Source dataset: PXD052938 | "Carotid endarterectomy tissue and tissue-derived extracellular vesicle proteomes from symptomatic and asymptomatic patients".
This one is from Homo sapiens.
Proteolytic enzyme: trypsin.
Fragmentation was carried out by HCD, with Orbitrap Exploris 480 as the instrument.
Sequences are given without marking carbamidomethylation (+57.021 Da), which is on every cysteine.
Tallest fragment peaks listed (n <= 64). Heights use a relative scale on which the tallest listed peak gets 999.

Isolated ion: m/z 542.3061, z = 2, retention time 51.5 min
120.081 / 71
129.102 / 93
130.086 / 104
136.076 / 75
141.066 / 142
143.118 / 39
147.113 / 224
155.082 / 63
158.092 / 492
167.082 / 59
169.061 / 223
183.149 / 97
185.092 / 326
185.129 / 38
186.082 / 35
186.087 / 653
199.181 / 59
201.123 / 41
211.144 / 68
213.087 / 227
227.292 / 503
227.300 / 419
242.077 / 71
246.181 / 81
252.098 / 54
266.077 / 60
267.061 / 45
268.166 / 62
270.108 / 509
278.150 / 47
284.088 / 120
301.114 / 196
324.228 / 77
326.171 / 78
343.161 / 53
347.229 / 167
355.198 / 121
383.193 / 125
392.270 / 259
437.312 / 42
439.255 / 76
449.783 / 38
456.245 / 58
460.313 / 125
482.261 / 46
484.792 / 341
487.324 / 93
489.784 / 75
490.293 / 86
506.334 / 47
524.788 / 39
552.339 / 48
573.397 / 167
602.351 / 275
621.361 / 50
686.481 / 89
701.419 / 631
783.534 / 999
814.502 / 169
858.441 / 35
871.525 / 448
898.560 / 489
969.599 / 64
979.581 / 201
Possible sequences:
  DPGLVDQLVK (99%)
Monoisotopic mass: 1082.5972 Da
Bonds covered: 8 of 9
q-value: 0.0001
Source protein: Serine--tRNA ligase, cytoplasmic (SARS1, P49591)
Protein's organism: Homo sapiens
Explained peaks:
120.081 / 71 ?
129.102 / 93 y1-H2O
130.086 / 104 y1-NH3
136.076 / 75 ?
141.066 / 142 ?
143.118 / 39 ?
147.113 / 224 y1
155.082 / 63 ?
158.092 / 492 ?
167.082 / 59 ?
169.061 / 223 ?
183.149 / 97 ?
185.092 / 326 a2
185.129 / 38 ?
186.082 / 35 ?
186.087 / 653 ?
199.181 / 59 ?
201.123 / 41 ?
211.144 / 68 ?
213.087 / 227 b2
227.292 / 503 ?
227.300 / 419 ?
242.077 / 71 ?
246.181 / 81 y2
252.098 / 54 b3-H2O
266.077 / 60 ?
267.061 / 45 ?
268.166 / 62 int. PGL
270.108 / 509 b3
278.150 / 47 ?
284.088 / 120 ?
301.114 / 196 ?
324.228 / 77 ?
326.171 / 78 ?
343.161 / 53 int. VDQ
347.229 / 167 ?
355.198 / 121 a4
383.193 / 125 b4
392.270 / 259 ?
437.312 / 42 ?
439.255 / 76 ?
449.783 / 38 ?
456.245 / 58 int. LVDQ
460.313 / 125 ?
482.261 / 46 b5
484.792 / 341 y9^2+
487.324 / 93 y4
489.784 / 75 ?
490.293 / 86 ?
506.334 / 47 ?
524.788 / 39 ?
552.339 / 48 ?
573.397 / 167 ?
602.351 / 275 y5
621.361 / 50 ?
686.481 / 89 ?
701.419 / 631 y6
783.534 / 999 ?
814.502 / 169 y7
858.441 / 35 ?
871.525 / 448 y8
898.560 / 489 ?
969.599 / 64 ?
979.581 / 201 ?
Probable co-eluting peptide: NADPILISLK, 2+, precursor 542.32. Ions: b2 186.087, b3 301.114, y3 347.229, y4 460.313, y5 573.397, y6 686.481, y7 783.534, y8 898.560, y9 969.599